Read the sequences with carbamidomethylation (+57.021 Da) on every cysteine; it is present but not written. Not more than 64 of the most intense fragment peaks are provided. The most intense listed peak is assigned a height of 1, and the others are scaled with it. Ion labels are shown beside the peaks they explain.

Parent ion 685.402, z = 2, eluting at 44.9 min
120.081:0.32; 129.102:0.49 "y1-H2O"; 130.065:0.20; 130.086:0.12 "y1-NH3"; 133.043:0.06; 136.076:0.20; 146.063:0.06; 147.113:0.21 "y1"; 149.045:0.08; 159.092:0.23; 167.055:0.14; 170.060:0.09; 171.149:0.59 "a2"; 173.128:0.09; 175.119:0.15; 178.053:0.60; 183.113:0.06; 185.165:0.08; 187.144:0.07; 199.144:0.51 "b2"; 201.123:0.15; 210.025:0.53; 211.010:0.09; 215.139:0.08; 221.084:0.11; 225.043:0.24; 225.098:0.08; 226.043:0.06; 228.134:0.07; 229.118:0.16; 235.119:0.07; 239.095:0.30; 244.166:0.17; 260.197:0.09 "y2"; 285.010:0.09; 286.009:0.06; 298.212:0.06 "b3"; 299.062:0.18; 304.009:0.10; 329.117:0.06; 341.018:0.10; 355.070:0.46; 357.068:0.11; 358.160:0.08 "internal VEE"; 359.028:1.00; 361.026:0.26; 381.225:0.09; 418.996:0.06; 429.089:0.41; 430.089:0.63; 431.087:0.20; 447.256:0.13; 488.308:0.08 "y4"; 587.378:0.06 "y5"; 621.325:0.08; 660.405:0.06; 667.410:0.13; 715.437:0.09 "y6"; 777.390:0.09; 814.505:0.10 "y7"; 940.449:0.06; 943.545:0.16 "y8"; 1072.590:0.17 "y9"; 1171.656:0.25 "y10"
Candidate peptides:
#1 VVVEEVQVVELK 0.99
Mods: none; Formula: C62H108N14O20; Calculated mass: 1368.7864 Da; Share of listed intensity explained: 26%; Bond coverage: 9 of 11; Source protein: (E3-independent) E2 ubiquitin-conjugating enzyme (UBE2O, Q9C0C9); Protein's organism: Homo sapiens; Observed mass: 1368.789 Da; Residues whose order the peaks leave open: V9-E10

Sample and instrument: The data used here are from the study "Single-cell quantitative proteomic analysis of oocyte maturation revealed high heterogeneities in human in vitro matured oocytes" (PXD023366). Taxon: Homo sapiens. Single oocytes lysed in RapiGest, reduced with DTT, alkylated with iodoacetamide, digested with trypsin, desalted on StageTips; label-free LC-MS/MS on a Q Exactive HF. Recorded for this sample: material: oocyte (single cell); time: metaphase II; treatment: in vivo maturation. Enzyme: trypsin. Fragmentation was carried out by HCD, with Q Exactive HF as the instrument.